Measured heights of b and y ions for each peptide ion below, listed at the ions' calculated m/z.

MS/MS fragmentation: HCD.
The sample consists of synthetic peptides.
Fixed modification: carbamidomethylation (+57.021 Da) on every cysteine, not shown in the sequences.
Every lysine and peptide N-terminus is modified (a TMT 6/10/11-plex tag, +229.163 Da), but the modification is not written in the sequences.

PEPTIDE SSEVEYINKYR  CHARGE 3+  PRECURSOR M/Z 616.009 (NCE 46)
175.119 53 y1
317.202 17 b1
338.182 9 y2
348.224 1 y3^2+
404.234 22 b2
405.245 3 y4^2+
533.277 100 b3
543.319 4 y6^2+
632.345 44 b4
657.374 2 y8^2+
695.440 3 y3
761.388 69 b5
809.483 8 y4
922.567 7 y5
924.451 16 b6
1037.535 3 b7
1085.630 8 y6
1151.578 3 b8
1214.673 8 y7
1313.741 3 y8

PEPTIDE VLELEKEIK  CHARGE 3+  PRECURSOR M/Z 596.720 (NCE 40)
329.239 100 b1
376.276 72 y1
442.323 39 b2
488.334 50 y4^2+
489.360 46 y2
552.855 16 y5^2+
571.365 59 b3
585.879 18 b6^2+
609.397 48 y6^2+
618.402 31 y3
650.400 38 b7^2+
673.918 28 y7^2+
684.449 20 b4
706.942 15 b8^2+
730.460 70 y8^2+
813.492 22 b5
975.660 4 y4
1104.703 3 y5

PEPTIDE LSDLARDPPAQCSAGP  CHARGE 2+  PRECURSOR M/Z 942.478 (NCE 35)
116.071 25 y1
173.092 34 y2
343.254 34 b1
430.286 7 b2
491.192 5 y5
545.313 71 b3
633.356 6 b10^2+
658.397 11 b4
697.385 18 b11^2+
729.434 10 b5
777.401 26 b12^2+
787.340 11 y8
820.917 48 b13^2+
856.435 45 b14^2+
884.393 89 y9
884.946 37 b15^2+
1000.562 100 b7
1226.558 10 y12
1339.642 27 y13
1541.701 13 y15

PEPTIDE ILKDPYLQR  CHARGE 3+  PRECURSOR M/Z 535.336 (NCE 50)
175.119 64 y1
303.178 10 y2
343.254 43 b1
407.302 12 b3^2+
416.262 7 y3
456.338 18 b2
464.815 52 b4^2+
513.342 3 b5^2+
579.325 5 y4
594.873 2 b6^2+
676.378 100 y5
928.623 1 b4

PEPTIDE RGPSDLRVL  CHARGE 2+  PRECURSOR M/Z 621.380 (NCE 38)
231.170 3 y2
371.706 13 b5^2+
386.271 13 b1
387.271 17 y3
428.248 1 b6^2+
443.293 2 b2
500.355 100 y4
506.298 18 b7^2+
555.833 4 b8^2+
627.378 2 b4
742.405 51 b5
799.467 2 y7
855.489 1 b6
856.489 7 y8

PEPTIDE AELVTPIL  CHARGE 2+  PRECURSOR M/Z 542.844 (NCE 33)
132.102 9 y1
245.186 9 y2
301.207 4 b1
342.239 36 y3
430.250 32 b2
443.286 8 y4
542.355 38 y5
543.334 96 b3
642.402 54 b4
743.450 100 b5
840.503 2 b6
953.587 7 b7

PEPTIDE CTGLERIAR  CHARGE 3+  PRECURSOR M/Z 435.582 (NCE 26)
175.119 52 y1
246.156 19 y2
258.174 67 y4^2+
322.696 5 y5^2+
359.240 33 y3
390.201 10 b1
407.748 10 y7^2+
458.272 14 y8^2+
473.753 43 b6^2+
491.249 10 b2
530.295 19 b7^2+
548.270 100 b3
565.813 81 b8^2+
661.354 43 b4
790.397 29 b5

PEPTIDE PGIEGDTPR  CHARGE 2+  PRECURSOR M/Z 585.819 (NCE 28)
175.119 7 y1
272.172 8 y2
373.219 100 y3
384.244 2 b2
497.328 4 b3
545.268 15 y5
626.371 15 b4
674.310 4 y6
798.419 74 b6
844.416 2 y8
899.467 12 b7
996.520 1 b8

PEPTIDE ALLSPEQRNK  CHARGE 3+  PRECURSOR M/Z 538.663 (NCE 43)
301.207 81 b1
323.714 4 y3^2+
376.276 42 y1
387.743 83 y4^2+
414.291 100 b2
490.319 51 y2
500.790 16 y6^2+
527.375 80 b3
544.307 14 y7^2+
562.835 6 b8^2+
600.849 17 y8^2+
614.407 91 b4
619.856 3 b9^2+
657.391 16 y9^2+
774.478 6 y4
840.503 20 b6
968.561 3 b7
1000.574 13 y6
1087.606 10 y7
1200.690 5 y8

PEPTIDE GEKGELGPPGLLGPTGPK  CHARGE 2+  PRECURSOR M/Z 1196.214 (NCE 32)
287.192 3 b1
376.276 6 y1
416.234 7 b2
473.328 44 y2
530.350 51 y3
631.398 5 y4
631.887 4 y11^2+
690.898 6 b10^2+
728.450 51 y5
747.440 9 b11^2+
773.492 17 b3
785.472 100 y6
803.982 11 b12^2+
830.514 10 b4
832.493 14 b13^2+
898.556 36 y7
931.543 15 b15^2+
959.556 47 b5
960.054 11 b16^2+
988.601 22 y16^2+
1008.580 2 b17^2+
1011.640 10 y8
1053.122 5 y17^2+
1068.661 9 y9
1072.640 50 b6
1129.662 74 b7
1165.714 22 y10
1226.714 13 b8
1262.767 53 y11
1319.788 44 y12
1323.767 2 b9
1380.789 12 b10
1432.873 18 y13
1493.873 33 b11
1561.915 3 y14
1606.957 42 b12
1618.937 8 y15
1663.978 23 b13
1862.079 8 b15
1919.100 7 b16
1976.194 1 y16

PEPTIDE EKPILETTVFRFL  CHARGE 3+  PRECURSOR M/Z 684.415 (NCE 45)
132.102 8 y1
279.170 24 y2
358.739 59 b2^2+
359.213 82 b1
407.265 32 b3^2+
435.271 9 y3
463.807 100 b4^2+
520.349 67 b5^2+
582.340 22 y4
584.871 88 b6^2+
635.395 44 b7^2+
685.918 18 b8^2+
716.471 16 b2
782.456 16 y6
883.504 60 y7
926.608 11 b4
1012.546 38 y8
1125.630 25 y9
1238.714 8 y10
1335.767 36 y11